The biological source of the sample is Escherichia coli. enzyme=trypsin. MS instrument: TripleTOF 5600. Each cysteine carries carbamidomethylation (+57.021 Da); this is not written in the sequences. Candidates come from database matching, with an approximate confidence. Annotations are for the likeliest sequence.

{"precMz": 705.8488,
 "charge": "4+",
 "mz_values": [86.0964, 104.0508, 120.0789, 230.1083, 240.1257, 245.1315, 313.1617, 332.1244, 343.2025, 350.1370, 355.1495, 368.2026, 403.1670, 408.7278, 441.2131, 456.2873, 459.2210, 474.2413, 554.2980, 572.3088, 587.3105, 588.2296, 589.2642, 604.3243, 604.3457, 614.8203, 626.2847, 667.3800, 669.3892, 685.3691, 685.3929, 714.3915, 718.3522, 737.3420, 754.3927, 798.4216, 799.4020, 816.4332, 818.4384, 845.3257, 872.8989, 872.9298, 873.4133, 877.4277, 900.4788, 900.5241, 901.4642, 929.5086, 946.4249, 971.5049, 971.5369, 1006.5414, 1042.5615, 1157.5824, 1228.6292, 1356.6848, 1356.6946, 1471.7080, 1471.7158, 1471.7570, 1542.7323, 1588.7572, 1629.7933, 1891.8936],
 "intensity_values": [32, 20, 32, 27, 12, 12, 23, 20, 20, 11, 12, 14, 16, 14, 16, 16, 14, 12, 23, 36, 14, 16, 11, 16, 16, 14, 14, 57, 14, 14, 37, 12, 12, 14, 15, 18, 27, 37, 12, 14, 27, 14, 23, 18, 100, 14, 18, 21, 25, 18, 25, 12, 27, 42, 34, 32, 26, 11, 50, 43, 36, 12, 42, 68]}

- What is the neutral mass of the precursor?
  2819.366 Da, where the mass equals 4 times (m/z − 1.00728).

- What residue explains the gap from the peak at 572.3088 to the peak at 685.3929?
  A gap of 113.0841 fits leucine or isoleucine (L/I), residue mass 113.0841.

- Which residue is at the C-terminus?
  Lysine, i.e. K.

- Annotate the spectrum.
  86.10 immonium L/I
104.05 immonium M
120.08 immonium F
245.13 internal IM
332.12 internal FDS-H2O
350.14 internal FDS
441.21 b(5)-H2O
459.22 b(5)
554.30 b(6)-H2O
572.31 b(6)
587.31 y(5)-NH3
604.32 y(5)
614.82 y(12)++
626.28 internal PAQAEE
667.38 b(7)-H2O
685.39 b(7)
714.39 y(6)-H2O
798.42 b(8)-H2O
799.40 b(8)-NH3
816.43 b(8)
872.90 y(18)++
900.48 y(8)
929.51 b(9)
946.42 y(19)++
971.50 y(9)
1042.56 y(10)
1157.58 y(11)
1228.63 y(12)
1356.68 y(14)
1471.71 y(15)
1542.73 y(16)
1629.79 y(17)
1891.89 y(19)

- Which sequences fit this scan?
  TQTGALIMIFDSADGAADAAPAQAEEKK
Probability: 99%
Alternative assignments: nothing close

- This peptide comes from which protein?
  Dihydrolipoyllysine-residue acetyltransferase component of pyruvate dehydrogenase complex (aceF, P06959), residues 65 to 92.